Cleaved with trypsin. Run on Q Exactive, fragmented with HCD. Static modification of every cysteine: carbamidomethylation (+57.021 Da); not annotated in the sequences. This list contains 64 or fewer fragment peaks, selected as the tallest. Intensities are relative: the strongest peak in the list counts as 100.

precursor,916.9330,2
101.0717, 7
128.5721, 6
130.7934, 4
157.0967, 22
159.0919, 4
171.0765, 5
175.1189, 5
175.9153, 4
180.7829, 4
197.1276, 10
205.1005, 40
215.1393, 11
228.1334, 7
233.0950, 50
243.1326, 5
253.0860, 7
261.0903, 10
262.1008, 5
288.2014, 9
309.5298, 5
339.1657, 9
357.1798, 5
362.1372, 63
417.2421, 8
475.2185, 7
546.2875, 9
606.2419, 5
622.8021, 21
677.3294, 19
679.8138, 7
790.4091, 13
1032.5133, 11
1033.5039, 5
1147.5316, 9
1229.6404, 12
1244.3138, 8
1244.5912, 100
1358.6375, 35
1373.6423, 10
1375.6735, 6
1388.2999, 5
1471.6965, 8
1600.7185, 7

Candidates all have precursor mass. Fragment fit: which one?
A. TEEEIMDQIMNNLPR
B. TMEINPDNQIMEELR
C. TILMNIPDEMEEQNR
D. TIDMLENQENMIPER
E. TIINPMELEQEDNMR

Which one? B, TMEINPDNQIMEELR. Count the b and y ions that match: 1 for A, 16 for B, 2 for C, 2 for D and 2 for E.

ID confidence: 0.99
Ion assignments: immonium Q 101.0717, y1+ 175.1189, a2+ 205.1005, int EI-CO 215.1393, int IN 228.1334, b2+ 233.0950, int EI 243.1326, int ME 261.0903, y2+ 288.2014, b3+ 362.1372, y3+ 417.2421, b4+ 475.2185, y4+ 546.2875, y10++ 622.8021, y5+ 677.3294, y11++ 679.8138, y6+ 790.4091, y8+ 1032.5133, y9+ 1147.5316, y10+ 1244.5912, y11+ 1358.6375, y12+ 1471.6965